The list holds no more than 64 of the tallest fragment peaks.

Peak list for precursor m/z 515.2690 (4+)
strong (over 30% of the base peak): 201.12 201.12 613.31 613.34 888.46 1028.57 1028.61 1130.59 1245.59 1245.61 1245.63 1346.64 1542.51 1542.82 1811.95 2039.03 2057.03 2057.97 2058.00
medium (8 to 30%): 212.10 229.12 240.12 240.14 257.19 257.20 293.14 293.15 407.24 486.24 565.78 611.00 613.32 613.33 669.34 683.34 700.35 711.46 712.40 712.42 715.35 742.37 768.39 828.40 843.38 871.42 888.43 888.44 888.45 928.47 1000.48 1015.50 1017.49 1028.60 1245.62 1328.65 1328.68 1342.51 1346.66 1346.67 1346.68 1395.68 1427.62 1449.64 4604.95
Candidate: DLQKQVTDLEAEREQKQ
Confidence: very high, 99%
Formula: C85H144N26O33 | Calculated monoisotopic mass: 2057.0389 Da | Precursor mass error: +3.9 ppm | Cleavages seen: 8 of 16 | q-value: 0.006 | Observed mass: 2057.047 Da | Residues the ladder does not order: D1-L2, Q3-Q5, A11-E14, Q15-Q17
Explained peaks: 201.12 (a2); 229.12 (b2); 407.24 (b7 2+); 565.78 (y9 2+); 613.33 (b5); 712.40 (b6); 828.40 (b14 2+); 871.42 (y7-NH3); 888.46 (y7); 928.47 (b8); 1000.48 (y8-NH3); 1017.49 (y8); 1130.59 (y9); 1245.61 (y10); 1328.65 (y11-H2O); 1346.66 (y11); 1811.95 (y15-H2O)

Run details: The sample originates from Homo sapiens. Conditions of this sample: run type: fraction series; strain: IHW09023; material: HLA-homozygous B lymphoblastoid cells; medium: RPMI with 15% fetal bovine serum and sodium pyruvate; extract: HLA-DQ-bound peptides (SPVL3 antibody affinity eluate); fraction: RP-HPLC fraction 19. These peptides were analyzed without prior protease digestion. Acquired on TripleTOF 5600.